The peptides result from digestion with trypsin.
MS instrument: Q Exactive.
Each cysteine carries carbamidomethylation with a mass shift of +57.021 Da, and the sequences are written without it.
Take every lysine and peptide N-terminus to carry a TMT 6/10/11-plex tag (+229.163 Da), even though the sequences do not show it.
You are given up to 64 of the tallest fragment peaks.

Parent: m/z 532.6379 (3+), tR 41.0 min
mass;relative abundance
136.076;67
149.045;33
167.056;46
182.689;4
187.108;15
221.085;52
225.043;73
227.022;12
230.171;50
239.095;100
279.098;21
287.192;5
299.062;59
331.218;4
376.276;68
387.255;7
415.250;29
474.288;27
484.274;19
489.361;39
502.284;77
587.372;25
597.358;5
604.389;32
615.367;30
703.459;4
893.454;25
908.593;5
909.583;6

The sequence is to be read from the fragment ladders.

The precursor ion (m/z 532.6379, charge 3+) has a neutral mass of 1594.892 Da.

We read the y series from the C-terminus, starting from water plus a proton (19.018):
y1 376.276: +357.258 = K(+229.16)
y2 489.361: +113.085 = L/I
y3 604.389: +115.028 = D
y4 703.459: +99.070 = V
Whole peptide (MH+) minus the last y ion: 892.44 = a gap (residues unknown)

With a proton (1.007) as the starting point, the b ladder from the N-terminus reads:
b1 287.192: +286.185 = G with the terminal +229.16
b2 415.250: +128.058 = Q
b3 502.284: +87.034 = S
b4 615.367: +113.083 = L/I
b6 893.454: +278.087 = a gap that may be D + Y, or M + M(+15.99) (this step gives no order)

What the steps support is GQSL{278.087}VDLK; they leave the rest open. Each L may be isoleucine.

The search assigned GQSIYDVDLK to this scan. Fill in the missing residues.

- YD: calculated 278.090, observed 278.087
Calculated mass 1594.897 Da; observed 1594.892 Da.

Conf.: 99%
Ions assigned: 502.284 -> b3 | 376.276 -> y1 | 136.076 -> imm(Y) | 230.171 -> whole tag | 489.361 -> y2 | 604.389 -> y3 | 615.367 -> b4 | 415.250 -> b2 | 474.288 -> a3 | 587.372 -> a4 | 893.454 -> b6 | 279.098 -> int(YD) | 484.274 -> b3-H2O | 387.255 -> a2 | 597.358 -> b4-H2O | 287.192 -> b1 | 703.459 -> y4